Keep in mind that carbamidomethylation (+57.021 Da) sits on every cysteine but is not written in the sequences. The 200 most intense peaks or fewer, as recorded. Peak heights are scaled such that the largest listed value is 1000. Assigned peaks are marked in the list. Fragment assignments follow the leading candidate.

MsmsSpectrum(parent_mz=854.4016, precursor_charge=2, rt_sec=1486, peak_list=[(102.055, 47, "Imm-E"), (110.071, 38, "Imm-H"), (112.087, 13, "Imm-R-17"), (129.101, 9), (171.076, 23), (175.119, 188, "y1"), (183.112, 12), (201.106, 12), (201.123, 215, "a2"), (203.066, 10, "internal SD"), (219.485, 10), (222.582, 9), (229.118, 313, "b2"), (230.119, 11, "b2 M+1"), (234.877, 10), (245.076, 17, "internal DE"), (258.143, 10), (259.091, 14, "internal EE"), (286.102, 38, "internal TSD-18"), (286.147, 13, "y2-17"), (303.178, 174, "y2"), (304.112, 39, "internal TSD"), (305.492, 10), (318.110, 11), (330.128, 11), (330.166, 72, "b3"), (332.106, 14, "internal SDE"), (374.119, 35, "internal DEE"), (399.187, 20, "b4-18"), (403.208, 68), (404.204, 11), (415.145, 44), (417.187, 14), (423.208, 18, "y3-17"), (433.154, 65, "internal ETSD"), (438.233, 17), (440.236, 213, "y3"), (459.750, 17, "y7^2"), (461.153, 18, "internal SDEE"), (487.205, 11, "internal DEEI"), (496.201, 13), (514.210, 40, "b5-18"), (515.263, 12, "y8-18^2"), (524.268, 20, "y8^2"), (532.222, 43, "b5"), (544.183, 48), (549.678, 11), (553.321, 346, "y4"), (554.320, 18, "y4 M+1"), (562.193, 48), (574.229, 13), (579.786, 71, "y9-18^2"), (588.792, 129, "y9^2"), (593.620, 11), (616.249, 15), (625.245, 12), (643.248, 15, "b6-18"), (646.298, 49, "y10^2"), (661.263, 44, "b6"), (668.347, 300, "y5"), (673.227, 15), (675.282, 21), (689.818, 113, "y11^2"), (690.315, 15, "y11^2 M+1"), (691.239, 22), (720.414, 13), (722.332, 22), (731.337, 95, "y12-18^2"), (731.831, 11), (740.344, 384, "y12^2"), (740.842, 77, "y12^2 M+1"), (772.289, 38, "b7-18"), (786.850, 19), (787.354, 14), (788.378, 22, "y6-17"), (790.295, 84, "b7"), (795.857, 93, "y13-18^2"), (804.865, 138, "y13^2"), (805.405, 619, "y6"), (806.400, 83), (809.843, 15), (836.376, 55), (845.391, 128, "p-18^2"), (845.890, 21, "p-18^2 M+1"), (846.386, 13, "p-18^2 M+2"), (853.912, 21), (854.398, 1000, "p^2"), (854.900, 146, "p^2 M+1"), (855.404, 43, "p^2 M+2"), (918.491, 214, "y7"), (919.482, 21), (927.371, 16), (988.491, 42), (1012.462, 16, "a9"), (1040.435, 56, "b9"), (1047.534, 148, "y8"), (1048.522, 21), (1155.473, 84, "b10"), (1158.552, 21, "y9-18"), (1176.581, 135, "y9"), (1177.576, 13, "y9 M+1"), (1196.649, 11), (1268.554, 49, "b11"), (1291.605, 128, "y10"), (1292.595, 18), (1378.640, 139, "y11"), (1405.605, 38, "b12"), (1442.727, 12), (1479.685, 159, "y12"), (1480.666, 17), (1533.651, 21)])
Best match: VETSDEEIHDLHQR
Chance of being right: 0.99
Alternatives: none
Modified residues: none; Monoisotopic mass: 1706.7860 Da; Matched intensity: 88%; Bonds covered: 13 of 13; Precursor neutral mass: 1706.789 Da; Stretches of unproven order: none

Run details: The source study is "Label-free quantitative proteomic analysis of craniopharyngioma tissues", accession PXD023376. Organism(s): Homo sapiens. The sample: material: tumor tissue; clinical group: adamantinomatous craniopharyngioma. The protein sample was treated with trypsin for digestion. Spectra were acquired by HCD fragmentation; the instrument was Q Exactive Plus.